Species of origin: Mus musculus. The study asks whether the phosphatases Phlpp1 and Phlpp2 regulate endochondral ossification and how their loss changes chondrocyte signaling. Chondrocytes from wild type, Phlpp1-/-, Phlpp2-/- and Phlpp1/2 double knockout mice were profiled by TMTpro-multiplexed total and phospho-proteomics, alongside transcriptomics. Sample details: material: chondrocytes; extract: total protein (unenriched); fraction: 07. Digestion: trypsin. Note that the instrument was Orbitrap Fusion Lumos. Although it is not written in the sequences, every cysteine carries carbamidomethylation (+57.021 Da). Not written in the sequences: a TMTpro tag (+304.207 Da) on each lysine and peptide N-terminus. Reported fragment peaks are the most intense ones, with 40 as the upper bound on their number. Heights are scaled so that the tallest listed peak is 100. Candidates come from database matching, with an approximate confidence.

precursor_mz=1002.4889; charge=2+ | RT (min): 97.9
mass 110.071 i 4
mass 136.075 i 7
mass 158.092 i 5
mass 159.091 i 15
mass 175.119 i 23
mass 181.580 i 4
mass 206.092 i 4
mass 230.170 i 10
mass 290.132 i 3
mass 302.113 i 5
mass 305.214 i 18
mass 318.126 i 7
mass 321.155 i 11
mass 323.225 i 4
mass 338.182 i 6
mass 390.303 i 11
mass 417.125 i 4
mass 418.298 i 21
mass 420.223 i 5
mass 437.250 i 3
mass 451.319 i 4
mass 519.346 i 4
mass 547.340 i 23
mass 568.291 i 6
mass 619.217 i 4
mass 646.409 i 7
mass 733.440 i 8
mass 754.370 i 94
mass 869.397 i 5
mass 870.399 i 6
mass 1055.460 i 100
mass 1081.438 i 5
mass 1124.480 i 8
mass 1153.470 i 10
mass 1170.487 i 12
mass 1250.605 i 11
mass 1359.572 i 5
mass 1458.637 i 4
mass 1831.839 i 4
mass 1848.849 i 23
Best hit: LEVSTN(+0.98)GEDWMVYR [very strong, 99%]
Mods: deamidation on N6 | Formula: C82[13C]7H135N19[15N]2O29S | Calculated monoisotopic mass: 2002.9631 Da | Matched intensity: 82% | From protein: Neuropilin-2 (Nrp2, O35375) | Position in protein: 363-376 | Organism: Mus musculus | Measured neutral mass: 2002.963 Da | Order not shown by the fragments: G7-E8
Peak identities: 175.119 is y1 | 338.182 is y2 | 437.250 is y3 | 568.291 is y4 | 754.370 is y5 | 869.397 is y6 | 1055.460 is y8 | 1170.487 is y9 | 418.298 is b1 | 547.340 is b2 | 646.409 is b3 | 733.440 is b4 | 1250.605 is b9 | 158.092 is y1-NH3 | 321.155 is y2-NH3 | 420.223 is y3-NH3 | 1153.470 is y9-NH3 | 390.303 is a1 | 519.346 is a2 | 290.132 is int(WM-CO) | 302.113 is int(DW) | 318.126 is int(WM) | 417.125 is int(N(+0.98)GED) | 136.075 is immonium Y | 159.091 is immonium W | 305.214 is tag ion